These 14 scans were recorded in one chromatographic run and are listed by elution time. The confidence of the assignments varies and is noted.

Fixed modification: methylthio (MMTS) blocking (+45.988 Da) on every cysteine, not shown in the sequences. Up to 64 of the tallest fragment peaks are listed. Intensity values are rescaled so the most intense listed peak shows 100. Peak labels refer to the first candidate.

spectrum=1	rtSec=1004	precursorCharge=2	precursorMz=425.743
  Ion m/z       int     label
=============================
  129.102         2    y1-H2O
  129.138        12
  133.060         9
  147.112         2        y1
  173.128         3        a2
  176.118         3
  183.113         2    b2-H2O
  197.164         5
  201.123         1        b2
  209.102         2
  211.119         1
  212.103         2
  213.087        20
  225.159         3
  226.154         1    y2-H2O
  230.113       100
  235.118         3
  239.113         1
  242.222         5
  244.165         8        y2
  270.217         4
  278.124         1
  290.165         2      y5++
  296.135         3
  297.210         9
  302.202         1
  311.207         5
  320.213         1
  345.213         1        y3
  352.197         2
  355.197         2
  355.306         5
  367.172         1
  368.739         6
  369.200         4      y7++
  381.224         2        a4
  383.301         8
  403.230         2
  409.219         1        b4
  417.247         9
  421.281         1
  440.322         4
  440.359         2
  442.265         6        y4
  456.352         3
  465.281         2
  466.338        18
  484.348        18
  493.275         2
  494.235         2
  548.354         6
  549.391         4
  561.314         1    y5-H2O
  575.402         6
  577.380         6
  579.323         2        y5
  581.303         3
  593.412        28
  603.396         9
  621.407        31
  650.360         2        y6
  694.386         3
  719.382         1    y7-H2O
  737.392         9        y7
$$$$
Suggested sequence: ISAHPTPK
Conf.: good, 90%
Source protein: dynamin GTPase (AXG93_1838s1110, A0A176WGT2); Location: 812-819; Protein's organism: Marchantia polymorpha; Cleavage: one end was not made by the enzyme

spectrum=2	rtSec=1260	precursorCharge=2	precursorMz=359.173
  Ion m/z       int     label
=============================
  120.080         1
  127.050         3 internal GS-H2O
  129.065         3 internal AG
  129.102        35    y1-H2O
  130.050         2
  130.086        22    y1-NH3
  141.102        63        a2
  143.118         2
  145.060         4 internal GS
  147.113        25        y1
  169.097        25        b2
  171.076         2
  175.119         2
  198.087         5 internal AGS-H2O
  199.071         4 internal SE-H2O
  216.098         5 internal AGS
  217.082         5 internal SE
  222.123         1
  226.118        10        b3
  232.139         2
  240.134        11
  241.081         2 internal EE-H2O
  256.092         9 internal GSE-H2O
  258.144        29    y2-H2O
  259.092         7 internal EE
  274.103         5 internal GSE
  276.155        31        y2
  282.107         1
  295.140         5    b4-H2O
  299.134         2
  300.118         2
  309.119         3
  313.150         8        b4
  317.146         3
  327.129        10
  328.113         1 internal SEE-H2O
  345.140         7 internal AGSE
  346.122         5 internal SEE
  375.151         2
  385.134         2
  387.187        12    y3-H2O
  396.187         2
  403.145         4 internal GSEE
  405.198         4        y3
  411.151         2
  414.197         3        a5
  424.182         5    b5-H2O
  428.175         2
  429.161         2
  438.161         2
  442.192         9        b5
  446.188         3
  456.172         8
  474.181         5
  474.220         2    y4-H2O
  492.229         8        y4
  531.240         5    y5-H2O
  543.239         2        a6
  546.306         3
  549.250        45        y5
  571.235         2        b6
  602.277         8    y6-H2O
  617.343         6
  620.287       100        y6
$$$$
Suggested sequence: PAGSEEK
Conf.: firm, 99%
Source protein: Uncharacterized protein (AXG93_2381s1380, A0A176VQ56); Location: 464-470; Protein's organism: Marchantia polymorpha; Cleavage: one end was not made by the enzyme

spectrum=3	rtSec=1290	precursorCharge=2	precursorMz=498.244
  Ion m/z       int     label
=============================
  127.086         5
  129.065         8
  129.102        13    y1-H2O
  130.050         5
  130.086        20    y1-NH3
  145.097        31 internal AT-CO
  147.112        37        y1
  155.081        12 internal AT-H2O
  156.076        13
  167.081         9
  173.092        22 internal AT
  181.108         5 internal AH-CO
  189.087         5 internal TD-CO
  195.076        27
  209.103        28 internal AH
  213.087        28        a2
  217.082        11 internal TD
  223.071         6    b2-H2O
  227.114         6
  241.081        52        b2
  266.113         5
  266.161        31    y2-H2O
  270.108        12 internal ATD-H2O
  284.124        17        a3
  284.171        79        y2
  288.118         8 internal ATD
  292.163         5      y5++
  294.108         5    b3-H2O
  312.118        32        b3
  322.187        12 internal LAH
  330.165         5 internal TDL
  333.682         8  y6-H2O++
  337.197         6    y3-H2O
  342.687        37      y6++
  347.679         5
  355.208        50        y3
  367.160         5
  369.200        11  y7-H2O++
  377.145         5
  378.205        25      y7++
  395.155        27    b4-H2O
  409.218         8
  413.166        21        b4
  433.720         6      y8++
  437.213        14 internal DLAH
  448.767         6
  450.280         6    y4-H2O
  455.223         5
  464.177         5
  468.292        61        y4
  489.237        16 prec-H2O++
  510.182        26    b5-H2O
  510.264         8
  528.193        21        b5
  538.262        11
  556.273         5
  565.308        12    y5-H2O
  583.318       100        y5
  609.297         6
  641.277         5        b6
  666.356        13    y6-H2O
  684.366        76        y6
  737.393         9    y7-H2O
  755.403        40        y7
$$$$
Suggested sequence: EE[Dehydrated]ATDLAHK
Conf.: fair, 80%
Lower-ranked matches: E[Dehydrated]EATDLAHK - speculative, 10%
Source protein: COR domain-containing protein (Mp_1g27080, A0AAF6AUR5); Location: 201-209; Protein's organism: Marchantia polymorpha

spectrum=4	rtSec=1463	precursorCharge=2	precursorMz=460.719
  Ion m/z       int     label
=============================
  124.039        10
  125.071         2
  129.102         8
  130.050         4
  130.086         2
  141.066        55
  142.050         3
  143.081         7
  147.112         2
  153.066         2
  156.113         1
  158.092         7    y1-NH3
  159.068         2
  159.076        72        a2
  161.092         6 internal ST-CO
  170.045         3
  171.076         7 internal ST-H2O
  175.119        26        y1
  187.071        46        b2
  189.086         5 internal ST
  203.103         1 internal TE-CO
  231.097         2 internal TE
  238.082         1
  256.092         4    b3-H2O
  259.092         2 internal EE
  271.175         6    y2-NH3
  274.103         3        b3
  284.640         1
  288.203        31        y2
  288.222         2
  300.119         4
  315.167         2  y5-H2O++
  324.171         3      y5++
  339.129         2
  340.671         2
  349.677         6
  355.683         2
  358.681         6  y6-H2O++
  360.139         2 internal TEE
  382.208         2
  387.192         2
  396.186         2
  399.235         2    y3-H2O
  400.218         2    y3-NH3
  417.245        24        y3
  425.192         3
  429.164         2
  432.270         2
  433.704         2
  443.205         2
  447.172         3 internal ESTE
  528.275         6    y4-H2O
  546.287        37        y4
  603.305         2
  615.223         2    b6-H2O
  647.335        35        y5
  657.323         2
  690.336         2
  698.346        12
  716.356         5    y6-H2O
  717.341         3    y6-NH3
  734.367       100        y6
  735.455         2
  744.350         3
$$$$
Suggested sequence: GESTEELR
Conf.: firm, 99%
Cleavage: one end was not made by the enzyme

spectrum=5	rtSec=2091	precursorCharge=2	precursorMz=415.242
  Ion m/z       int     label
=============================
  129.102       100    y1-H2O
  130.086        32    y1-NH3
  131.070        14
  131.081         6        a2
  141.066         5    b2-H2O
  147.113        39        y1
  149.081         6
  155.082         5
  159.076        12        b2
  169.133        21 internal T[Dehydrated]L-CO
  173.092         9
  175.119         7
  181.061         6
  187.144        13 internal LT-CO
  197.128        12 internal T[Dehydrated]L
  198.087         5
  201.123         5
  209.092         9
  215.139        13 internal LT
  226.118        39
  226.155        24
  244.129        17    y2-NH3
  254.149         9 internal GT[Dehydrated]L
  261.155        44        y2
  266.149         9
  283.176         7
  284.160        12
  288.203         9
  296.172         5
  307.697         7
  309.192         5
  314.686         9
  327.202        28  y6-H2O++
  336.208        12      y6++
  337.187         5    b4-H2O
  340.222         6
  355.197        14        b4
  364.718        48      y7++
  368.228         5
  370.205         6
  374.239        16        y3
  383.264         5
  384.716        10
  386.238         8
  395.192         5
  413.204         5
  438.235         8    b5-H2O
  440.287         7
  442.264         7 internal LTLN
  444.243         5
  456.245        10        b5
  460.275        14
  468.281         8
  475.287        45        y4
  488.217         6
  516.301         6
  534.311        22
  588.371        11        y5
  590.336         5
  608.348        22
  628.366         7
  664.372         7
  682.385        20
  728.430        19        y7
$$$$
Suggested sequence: TGT[Dehydrated]LTLNK
Conf.: good, 90%

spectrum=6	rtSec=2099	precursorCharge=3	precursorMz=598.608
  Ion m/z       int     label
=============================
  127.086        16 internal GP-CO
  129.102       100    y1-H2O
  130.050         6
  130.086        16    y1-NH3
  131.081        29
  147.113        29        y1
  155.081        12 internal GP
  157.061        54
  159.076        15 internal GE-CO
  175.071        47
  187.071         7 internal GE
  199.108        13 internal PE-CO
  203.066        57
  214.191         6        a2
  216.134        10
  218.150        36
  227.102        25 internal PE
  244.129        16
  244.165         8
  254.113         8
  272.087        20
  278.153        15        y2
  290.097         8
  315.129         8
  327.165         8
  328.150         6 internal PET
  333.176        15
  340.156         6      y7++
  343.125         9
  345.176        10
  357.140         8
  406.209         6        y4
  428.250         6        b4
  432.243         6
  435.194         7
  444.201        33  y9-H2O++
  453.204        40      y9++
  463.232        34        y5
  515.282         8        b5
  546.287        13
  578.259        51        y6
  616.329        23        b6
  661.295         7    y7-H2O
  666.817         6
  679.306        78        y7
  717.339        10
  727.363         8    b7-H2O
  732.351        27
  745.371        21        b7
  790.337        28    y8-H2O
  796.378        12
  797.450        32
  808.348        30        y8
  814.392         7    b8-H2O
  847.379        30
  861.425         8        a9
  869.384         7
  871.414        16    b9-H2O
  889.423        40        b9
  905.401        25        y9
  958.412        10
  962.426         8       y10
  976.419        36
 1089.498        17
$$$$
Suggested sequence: KLGESTESGPETN[Deamidated]GGAMK
Conf.: firm, 99%

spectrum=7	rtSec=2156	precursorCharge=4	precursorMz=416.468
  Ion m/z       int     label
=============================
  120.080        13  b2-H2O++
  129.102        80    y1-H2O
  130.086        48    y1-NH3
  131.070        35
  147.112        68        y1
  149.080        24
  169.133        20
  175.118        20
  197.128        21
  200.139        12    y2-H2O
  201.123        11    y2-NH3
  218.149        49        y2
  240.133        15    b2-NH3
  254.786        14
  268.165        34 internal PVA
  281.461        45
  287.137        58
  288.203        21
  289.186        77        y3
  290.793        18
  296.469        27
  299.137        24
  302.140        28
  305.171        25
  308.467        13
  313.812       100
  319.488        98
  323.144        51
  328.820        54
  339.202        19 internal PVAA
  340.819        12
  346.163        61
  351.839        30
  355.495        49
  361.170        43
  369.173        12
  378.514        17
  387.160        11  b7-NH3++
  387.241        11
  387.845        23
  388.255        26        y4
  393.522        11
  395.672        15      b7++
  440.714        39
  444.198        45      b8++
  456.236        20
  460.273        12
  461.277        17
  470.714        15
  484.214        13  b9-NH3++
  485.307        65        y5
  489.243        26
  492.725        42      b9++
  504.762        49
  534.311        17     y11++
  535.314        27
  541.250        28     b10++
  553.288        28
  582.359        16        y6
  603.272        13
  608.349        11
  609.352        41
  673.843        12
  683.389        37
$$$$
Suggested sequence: KQEATPPPPPPPVAAK with a calcium ion in place of two protons (+37.947 Da); the site is not settled
Conf.: good, 90%

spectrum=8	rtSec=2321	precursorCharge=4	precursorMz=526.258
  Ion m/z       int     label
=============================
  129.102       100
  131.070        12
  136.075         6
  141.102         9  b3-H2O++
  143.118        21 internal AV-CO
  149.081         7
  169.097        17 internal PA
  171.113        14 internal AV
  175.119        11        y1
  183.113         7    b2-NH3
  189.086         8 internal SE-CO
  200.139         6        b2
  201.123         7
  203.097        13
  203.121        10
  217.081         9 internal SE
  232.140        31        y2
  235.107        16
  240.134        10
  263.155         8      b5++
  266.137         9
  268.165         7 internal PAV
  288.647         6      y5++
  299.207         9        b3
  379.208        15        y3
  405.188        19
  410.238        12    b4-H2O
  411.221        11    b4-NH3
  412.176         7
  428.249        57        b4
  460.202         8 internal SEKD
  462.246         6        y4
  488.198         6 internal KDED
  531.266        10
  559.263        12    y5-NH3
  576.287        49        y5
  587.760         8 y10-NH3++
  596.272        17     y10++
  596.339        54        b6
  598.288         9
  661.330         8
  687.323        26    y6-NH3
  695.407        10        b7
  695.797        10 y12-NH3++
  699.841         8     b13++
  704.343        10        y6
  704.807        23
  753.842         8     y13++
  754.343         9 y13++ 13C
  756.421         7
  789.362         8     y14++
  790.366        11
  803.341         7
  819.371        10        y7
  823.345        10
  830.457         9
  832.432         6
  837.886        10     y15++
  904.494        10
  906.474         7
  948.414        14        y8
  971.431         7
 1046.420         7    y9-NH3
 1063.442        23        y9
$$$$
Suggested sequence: KAVEPAVSEKDEDQNT[Dehydrated]FGR
Conf.: good, 90%

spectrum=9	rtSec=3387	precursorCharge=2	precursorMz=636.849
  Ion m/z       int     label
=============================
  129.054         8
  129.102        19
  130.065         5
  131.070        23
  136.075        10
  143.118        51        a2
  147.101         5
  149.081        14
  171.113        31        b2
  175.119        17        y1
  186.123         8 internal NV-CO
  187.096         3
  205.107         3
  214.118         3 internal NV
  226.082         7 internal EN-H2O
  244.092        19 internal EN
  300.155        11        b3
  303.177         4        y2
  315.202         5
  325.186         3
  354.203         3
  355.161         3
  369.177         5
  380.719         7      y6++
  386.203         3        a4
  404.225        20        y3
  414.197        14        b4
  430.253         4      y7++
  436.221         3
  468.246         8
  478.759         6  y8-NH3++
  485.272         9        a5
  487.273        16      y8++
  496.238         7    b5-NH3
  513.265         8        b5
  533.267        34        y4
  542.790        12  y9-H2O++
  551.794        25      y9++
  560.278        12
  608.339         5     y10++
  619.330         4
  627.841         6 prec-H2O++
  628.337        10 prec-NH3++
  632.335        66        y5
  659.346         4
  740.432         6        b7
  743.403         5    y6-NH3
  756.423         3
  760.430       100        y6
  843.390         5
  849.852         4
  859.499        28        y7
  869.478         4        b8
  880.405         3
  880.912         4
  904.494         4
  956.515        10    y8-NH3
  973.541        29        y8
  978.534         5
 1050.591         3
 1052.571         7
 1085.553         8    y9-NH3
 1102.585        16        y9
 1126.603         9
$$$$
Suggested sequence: GLENVKVETQR
Conf.: firm, 99%
Source protein: Dihydrolipoyl dehydrogenase (AXG93_369s1030, A0A176VSI1); Location: 376-386; Protein's organism: Marchantia polymorpha; Cleavage: one end was not made by the enzyme

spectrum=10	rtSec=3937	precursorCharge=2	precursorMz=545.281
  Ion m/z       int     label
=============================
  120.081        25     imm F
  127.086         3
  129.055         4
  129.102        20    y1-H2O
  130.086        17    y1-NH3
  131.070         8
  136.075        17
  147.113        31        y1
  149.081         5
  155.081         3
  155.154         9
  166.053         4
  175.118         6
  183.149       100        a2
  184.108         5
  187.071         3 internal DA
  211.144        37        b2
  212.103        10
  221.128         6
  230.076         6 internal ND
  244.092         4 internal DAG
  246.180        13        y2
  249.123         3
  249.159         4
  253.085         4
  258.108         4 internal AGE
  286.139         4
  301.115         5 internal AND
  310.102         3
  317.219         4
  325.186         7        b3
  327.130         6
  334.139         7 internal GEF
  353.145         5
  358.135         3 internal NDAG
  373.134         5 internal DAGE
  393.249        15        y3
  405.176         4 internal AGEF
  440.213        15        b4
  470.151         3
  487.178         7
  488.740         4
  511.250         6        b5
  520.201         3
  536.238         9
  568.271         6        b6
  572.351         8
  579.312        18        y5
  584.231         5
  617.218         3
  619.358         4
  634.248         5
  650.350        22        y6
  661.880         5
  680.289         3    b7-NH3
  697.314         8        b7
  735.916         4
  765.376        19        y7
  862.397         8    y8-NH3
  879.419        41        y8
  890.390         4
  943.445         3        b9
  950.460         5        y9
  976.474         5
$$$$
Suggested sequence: [Delta:H(2)C(2)]-LANDAGEFVK
Conf.: fair, 70%
Lower-ranked matches: another sequence or form - speculative, 30%

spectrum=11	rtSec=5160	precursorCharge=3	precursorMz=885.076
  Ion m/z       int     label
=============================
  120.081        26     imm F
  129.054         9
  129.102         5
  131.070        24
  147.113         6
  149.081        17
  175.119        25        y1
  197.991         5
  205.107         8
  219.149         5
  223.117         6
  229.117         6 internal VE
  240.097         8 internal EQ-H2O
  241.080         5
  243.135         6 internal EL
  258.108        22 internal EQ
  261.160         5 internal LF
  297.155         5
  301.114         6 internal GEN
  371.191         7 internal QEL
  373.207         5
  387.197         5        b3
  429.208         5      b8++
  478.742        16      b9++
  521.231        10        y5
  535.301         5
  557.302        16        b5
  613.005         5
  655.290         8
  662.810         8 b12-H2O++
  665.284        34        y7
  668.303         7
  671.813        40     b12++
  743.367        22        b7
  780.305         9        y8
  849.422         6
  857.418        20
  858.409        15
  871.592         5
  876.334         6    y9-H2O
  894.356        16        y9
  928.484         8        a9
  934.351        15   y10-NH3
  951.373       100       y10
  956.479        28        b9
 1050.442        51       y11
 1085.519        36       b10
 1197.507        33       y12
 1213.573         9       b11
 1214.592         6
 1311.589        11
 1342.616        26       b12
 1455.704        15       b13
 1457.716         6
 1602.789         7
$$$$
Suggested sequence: RTEGLGENVEQELFVGNDGSGSSDR with an M+1 precursor
Conf.: firm, 99%
Source protein: RRM domain-containing protein (AXG93_203s1170, A0A176VK52); Location: 134-158; Protein's organism: Marchantia polymorpha

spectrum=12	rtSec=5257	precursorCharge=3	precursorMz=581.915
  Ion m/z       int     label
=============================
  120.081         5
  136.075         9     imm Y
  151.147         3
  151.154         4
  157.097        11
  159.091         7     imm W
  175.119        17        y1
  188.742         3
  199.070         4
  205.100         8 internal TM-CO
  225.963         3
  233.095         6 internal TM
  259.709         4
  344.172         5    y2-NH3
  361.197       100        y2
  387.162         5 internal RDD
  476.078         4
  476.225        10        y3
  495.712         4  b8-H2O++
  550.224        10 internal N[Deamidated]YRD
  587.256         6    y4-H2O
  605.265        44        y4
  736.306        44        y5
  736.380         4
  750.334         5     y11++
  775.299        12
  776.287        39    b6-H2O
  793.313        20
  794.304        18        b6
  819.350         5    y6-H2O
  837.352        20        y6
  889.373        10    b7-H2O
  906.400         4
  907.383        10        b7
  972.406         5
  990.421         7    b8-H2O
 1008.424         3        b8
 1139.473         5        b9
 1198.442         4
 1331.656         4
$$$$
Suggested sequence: EN[Deamidated]YRDDLTMEDWR
Conf.: good, 90%

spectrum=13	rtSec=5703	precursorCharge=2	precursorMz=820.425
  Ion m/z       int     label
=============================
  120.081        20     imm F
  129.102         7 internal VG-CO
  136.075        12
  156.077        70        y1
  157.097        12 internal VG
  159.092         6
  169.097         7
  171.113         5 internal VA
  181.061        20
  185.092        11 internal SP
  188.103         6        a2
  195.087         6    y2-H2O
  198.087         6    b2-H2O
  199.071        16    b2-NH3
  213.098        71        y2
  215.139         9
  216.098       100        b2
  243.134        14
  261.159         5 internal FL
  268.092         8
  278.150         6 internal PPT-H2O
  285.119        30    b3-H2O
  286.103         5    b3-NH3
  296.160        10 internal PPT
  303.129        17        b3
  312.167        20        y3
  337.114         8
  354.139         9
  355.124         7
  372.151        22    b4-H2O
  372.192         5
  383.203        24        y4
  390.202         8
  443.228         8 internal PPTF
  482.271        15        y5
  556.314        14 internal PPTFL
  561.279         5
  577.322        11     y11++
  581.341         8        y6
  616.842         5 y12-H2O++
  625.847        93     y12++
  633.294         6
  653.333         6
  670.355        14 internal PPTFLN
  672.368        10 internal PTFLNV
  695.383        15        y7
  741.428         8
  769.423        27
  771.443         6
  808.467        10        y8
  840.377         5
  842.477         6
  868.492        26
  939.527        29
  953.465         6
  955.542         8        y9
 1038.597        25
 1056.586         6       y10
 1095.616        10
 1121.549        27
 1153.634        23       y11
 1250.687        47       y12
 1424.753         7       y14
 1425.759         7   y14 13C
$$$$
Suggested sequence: SQSSPPTFLNVVAVGH
Conf.: firm, 99%
Source protein: dynamin GTPase (AXG93_1838s1110, A0A176WGT2); Location: 28-43; Protein's organism: Marchantia polymorpha; Cleavage: one end was not made by the enzyme

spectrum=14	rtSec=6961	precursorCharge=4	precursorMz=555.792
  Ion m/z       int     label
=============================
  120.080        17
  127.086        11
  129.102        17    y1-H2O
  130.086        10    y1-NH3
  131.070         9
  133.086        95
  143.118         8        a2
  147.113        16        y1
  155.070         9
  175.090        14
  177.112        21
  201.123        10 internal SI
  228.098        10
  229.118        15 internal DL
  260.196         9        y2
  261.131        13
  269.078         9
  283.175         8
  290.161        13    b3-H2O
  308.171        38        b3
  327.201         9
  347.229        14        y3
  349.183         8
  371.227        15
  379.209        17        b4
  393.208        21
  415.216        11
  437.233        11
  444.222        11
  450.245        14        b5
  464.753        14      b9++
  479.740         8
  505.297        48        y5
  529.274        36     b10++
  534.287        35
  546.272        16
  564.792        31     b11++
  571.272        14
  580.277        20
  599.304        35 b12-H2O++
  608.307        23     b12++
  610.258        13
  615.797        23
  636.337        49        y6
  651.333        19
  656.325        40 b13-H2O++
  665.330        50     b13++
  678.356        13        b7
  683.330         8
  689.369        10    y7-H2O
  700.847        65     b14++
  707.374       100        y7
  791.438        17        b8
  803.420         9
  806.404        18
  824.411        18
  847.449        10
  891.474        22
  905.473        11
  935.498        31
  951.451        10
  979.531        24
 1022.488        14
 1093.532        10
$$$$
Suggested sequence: GLHAADLIHEASNAIAMGTSIK
Conf.: firm, 99%
Source protein: Dihydrolipoyl dehydrogenase (AXG93_369s1030, A0A176VSI1); Location: 519-540; Protein's organism: Marchantia polymorpha; Cleavage: one end was not made by the enzyme

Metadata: The sample was obtained from Marchantia polymorpha. Enzymatic digestion was performed using trypsin. Fragmentation was carried out by HCD, with Orbitrap Exploris 480 as the instrument.